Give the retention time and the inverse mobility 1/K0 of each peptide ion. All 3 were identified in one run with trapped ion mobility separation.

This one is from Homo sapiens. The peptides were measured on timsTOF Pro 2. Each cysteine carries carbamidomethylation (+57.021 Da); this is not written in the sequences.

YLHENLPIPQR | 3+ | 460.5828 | 30.4 min | 0.731
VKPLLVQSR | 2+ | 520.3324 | 26.2 min | 0.806
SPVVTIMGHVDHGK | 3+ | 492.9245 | 28.3 min | 0.735